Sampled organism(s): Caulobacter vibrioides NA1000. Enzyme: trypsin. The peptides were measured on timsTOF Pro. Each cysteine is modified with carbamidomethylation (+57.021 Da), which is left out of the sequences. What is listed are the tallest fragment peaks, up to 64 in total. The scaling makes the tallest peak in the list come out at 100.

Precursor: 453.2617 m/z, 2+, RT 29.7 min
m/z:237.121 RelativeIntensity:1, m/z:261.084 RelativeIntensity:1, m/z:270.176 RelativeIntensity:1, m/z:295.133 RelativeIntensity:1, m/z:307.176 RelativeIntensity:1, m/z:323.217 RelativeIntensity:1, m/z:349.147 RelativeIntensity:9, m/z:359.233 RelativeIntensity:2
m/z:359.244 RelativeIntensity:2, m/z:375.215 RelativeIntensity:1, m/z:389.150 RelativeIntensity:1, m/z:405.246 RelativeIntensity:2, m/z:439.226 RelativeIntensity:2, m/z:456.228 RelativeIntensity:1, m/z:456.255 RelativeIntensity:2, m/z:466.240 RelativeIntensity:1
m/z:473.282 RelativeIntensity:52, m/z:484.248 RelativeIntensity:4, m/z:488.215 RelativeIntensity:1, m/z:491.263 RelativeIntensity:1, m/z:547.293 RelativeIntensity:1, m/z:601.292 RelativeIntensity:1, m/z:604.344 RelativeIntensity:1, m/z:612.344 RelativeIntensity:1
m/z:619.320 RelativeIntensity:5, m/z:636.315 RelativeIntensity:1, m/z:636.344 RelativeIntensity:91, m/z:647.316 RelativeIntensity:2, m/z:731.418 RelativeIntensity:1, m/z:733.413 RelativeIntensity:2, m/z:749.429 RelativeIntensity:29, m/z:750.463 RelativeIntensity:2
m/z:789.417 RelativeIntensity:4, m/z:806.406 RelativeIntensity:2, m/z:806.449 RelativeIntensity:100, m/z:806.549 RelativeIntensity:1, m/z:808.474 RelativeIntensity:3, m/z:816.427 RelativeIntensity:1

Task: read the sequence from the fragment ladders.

Converting the precursor at m/z 453.2617 (2+) to neutral mass gives 904.509 Da.

y series, read from the C-terminus, beginning at water plus a proton (19.018):
y 359.244: +340.226 = an open gap
y 473.282: +114.038 = N
y 636.344: +163.062 = Y
y 749.429: +113.085 = L/I
y 806.449: +57.020 = G
Between the last y ion and the whole peptide (MH+): 99.07 = V

b ladder, starting at 1.007 for a proton, read from the N-terminus:
b 547.293: +546.286 = an open gap
b 731.418: +184.125 = possibly A + L/I
Subtract the last b ion from the whole peptide (MH+, less water): 156.09 = R

These singly charged ions give only part of the sequence: VGLYN(184.125 Da)R. Any L could be I.

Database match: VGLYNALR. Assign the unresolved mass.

184.125 = AL (calculated 184.121)
Total: 904.513 Da calculated, 904.509 Da from the precursor.

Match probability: 0.99
Labelled peaks:
349.147 internal YNA
359.244 y3
375.215 y6(2+)
456.255 y4-NH3
473.282 y4
547.293 b5
601.292 b6-NH3
619.320 y5-NH3
636.344 y5
731.418 b7
749.429 y6
789.417 y7-NH3
806.449 y7